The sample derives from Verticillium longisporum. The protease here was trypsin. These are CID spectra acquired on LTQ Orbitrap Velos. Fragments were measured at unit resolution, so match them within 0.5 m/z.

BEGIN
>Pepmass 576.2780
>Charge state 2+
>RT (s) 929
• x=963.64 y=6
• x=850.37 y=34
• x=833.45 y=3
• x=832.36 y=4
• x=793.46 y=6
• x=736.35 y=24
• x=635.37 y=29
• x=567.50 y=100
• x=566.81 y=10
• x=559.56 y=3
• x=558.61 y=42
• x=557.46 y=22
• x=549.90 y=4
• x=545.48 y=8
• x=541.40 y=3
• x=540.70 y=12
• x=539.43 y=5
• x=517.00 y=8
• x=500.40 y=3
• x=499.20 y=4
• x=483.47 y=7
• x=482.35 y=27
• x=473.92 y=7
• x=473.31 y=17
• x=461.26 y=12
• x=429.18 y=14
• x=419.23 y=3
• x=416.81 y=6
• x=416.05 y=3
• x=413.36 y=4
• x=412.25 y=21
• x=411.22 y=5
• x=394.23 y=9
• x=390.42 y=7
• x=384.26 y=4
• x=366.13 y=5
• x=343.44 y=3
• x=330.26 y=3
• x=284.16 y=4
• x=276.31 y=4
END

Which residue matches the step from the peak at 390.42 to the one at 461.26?
They sit 70.84 apart, and that matches alanine (A) (residue mass 71.04).

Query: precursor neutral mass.
It comes to 1150.541 Da, via (m/z − 1.00728) × 2.

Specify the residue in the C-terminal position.
Arginine, written R.

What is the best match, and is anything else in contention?
TSLNTC[Propionamide]ANTR
ID confidence: 0.90
Other candidates: -

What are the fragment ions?
276.31 y2+ | 390.42 y3+ | 461.26 y4+ | 635.37 y5+ | 736.35 y6+ | 850.37 y7+ | 963.64 y8+ | 482.35 y8++ | 416.05 b4+ | 832.36 y7-H2O+ | 473.31 y8-H2O++ | 284.16 b3-H2O+ | 499.20 b5-H2O+ | 567.50 precursor-H2O++

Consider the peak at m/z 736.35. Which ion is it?
The peak at m/z 736.35 is y6+: the last 6 residues (TCANTR), charge 1+.